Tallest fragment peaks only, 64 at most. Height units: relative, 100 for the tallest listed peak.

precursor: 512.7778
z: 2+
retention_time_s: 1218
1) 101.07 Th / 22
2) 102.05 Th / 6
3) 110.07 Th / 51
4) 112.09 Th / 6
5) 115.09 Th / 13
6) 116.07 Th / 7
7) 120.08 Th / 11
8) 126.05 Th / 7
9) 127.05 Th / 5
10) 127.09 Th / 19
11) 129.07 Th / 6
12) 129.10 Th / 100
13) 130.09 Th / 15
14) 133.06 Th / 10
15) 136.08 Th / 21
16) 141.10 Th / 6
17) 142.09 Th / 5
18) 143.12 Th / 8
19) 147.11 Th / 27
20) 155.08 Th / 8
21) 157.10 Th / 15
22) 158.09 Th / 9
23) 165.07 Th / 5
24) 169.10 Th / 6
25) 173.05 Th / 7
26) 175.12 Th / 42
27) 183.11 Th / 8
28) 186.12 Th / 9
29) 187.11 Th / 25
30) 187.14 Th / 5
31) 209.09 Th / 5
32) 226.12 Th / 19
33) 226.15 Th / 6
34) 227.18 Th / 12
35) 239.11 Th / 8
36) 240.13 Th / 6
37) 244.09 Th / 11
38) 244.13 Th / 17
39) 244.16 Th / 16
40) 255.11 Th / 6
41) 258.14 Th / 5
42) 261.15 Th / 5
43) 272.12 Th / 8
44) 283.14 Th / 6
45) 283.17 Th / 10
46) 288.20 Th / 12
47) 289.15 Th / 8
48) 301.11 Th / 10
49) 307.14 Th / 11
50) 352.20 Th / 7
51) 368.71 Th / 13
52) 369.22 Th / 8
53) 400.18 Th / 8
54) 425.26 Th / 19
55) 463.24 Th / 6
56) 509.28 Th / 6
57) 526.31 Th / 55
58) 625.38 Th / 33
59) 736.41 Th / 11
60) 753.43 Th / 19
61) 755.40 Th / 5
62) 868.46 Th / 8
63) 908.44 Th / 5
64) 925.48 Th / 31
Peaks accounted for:
175.12: y1
288.20: y2
425.26: y3
526.31: y4
625.38: y5
753.43: y6
868.46: y7
925.48: y8
463.24: y8++
157.10: b2
272.12: b3
400.18: b4
158.09: y1-NH3
509.28: y4-NH3
736.41: y6-NH3
368.71: y6-NH3++
129.10: a2
244.13: a3
173.05: int. GD
239.11: int. TH
244.09: int. DQ
301.11: int. GDQ
352.20: int. THI
101.07: imm(Q)
110.07: imm(H)
112.09: imm(R-NH3)
Ranked matches:
#1 VGDQVTHIR | very strong, 99%
Calculated monoisotopic mass: 1023.5461 Da | Mass error: -5.0 ppm | Share of listed intensity explained: 59% | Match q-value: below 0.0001 | Source protein: Tyrosine-protein phosphatase non-receptor type 6 (PTPN6, P29350) | Protein positions: 45-53 | Organism: Homo sapiens | Precursor neutral mass: 1023.541 Da | Residues the ladder does not order: none

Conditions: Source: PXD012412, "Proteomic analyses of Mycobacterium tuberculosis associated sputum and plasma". The study covers Mycobacterium tuberculosis and Homo sapiens. The peptides result from digestion with trypsin. Data were collected with HCD fragmentation on Q Exactive.